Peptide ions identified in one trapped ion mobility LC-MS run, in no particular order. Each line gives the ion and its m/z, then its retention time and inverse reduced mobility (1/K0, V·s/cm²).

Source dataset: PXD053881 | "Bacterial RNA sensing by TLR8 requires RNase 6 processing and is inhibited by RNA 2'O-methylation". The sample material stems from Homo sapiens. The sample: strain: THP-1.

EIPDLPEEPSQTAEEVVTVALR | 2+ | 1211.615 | 87.7 min | 1.286
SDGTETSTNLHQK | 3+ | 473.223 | 5.8 min | 0.757
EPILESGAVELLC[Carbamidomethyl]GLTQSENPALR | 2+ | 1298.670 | 91.8 min | 1.333
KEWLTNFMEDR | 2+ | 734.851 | 62.1 min | 0.989
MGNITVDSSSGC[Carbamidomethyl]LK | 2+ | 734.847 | 33.6 min | 0.994
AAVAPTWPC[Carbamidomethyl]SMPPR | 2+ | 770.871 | 55.0 min | 1.003
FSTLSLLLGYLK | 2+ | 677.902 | 92.0 min | 1.015
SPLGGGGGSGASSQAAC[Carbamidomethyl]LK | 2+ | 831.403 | 22.9 min | 1.055
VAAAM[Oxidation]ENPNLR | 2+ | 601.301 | 12.1 min | 0.880
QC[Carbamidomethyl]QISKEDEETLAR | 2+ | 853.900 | 16.8 min | 1.068
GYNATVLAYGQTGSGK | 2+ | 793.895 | 39.4 min | 1.109
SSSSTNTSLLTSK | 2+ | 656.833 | 17.0 min | 0.958
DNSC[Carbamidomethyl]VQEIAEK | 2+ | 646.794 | 21.7 min | 0.937
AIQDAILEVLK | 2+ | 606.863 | 84.1 min | 0.951
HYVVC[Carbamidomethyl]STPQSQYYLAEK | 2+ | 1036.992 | 39.2 min | 1.120
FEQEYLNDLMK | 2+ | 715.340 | 68.0 min | 1.017
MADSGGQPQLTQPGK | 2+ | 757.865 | 19.3 min | 0.988
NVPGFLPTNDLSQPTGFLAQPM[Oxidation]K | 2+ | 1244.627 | 82.6 min | 1.289
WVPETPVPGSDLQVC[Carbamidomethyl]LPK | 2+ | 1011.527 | 77.3 min | 1.184
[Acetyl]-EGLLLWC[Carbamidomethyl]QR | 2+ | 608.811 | 79.3 min | 0.915
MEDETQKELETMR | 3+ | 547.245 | 28.8 min | 0.826
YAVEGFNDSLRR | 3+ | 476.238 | 36.1 min | 0.779
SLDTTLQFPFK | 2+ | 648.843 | 75.8 min | 0.947
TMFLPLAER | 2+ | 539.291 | 65.0 min | 0.859
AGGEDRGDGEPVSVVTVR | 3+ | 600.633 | 28.1 min | 0.834
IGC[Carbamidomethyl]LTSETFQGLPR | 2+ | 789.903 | 63.7 min | 1.033
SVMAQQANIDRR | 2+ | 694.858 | 12.4 min | 0.995
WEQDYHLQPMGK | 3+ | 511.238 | 38.4 min | 0.837
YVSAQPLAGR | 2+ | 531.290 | 19.2 min | 0.843
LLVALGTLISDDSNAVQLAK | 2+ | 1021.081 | 86.5 min | 1.231
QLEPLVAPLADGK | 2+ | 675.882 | 61.4 min | 0.942
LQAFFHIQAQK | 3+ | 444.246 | 46.0 min | 0.802
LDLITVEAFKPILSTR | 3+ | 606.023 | 84.2 min | 0.898
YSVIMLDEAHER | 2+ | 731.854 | 42.6 min | 1.048
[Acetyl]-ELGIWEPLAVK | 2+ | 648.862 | 86.8 min | 0.938
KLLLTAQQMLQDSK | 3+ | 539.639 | 53.3 min | 0.817
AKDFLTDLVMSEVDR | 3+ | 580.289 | 82.7 min | 0.855
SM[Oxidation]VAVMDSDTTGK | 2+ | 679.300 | 17.5 min | 0.959
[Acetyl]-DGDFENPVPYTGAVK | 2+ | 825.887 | 63.2 min | 1.042
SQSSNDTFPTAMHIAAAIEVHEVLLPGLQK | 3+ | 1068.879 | 86.4 min | 1.253
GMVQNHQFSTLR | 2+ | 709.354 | 22.9 min | 0.991
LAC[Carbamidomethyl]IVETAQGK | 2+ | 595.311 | 26.9 min | 0.896
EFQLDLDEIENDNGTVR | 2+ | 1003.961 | 76.0 min | 1.160
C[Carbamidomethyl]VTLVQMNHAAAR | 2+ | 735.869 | 24.3 min | 1.008
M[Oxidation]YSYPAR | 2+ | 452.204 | 11.5 min | 0.806
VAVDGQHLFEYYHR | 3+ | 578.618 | 48.1 min | 0.844
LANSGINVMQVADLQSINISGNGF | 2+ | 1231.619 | 91.0 min | 1.312
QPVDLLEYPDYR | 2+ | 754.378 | 66.4 min | 1.001
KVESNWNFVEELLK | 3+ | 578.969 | 84.0 min | 0.817
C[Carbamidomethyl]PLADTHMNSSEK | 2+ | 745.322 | 10.8 min | 1.005
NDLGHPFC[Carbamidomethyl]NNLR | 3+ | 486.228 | 30.4 min | 0.746
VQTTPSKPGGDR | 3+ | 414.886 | 5.7 min | 0.740
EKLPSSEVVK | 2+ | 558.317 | 13.3 min | 0.887
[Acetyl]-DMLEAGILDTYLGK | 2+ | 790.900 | 91.1 min | 1.098
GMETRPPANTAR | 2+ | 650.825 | 7.4 min | 0.940
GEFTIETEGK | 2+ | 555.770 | 28.2 min | 0.862
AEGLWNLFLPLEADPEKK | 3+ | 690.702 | 89.4 min | 0.954
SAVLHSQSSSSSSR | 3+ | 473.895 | 3.0 min | 0.741
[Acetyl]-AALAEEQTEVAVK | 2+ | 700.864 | 59.3 min | 0.969
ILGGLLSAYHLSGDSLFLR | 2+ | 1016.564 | 86.4 min | 1.286
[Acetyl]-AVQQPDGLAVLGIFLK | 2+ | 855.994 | 93.8 min | 1.081
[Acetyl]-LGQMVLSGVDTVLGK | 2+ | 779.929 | 90.0 min | 1.103